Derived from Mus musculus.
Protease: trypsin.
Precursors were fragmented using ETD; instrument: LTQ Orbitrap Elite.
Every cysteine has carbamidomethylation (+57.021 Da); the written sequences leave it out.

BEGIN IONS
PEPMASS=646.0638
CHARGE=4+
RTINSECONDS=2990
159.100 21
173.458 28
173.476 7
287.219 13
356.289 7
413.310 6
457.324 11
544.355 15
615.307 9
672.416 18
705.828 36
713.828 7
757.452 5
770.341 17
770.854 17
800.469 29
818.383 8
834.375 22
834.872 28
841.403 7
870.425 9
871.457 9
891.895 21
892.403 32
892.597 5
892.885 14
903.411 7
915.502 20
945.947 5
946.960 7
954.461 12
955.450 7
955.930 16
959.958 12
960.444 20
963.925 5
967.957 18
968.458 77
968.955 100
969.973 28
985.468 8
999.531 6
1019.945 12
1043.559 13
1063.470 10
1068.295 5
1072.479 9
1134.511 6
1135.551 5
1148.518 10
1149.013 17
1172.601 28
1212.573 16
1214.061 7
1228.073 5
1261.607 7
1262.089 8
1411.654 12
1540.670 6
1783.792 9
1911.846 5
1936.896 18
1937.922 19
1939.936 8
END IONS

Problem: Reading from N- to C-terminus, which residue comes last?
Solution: Residue: arginine (R).

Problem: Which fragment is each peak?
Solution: z13++ 705.828 | z16++ iso1 892.403 | c7 800.469 | z15++ iso1 834.872 | c10 1172.601 | z15++ 834.375 | z16++ 891.895 | z1 159.100 | c8 915.502 | c6 672.416 | z21++ iso1 1149.013 | z14++ 770.341 | c22++ 1212.573 | z17++ 955.930 | c5 544.355 | c2 287.219 | c9 1043.559 | z18++ 1019.945 | z13+H 1411.654 | c4 457.324 | z19++ 1063.470 | z21++ 1148.518 | z8 870.425 | z5 615.307 | z16+H 1783.792 | c21++ 1134.511 | z17+H 1911.846

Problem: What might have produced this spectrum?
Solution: LRLGSQQDQEEPEGQGPTDQGRR
Match probability: 99%

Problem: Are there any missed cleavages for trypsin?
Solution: 2 missed: after R2 and R22.

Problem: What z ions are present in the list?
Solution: z1, z5, z8, z13, z14, z15, z16, z17, z18, z19 and z21.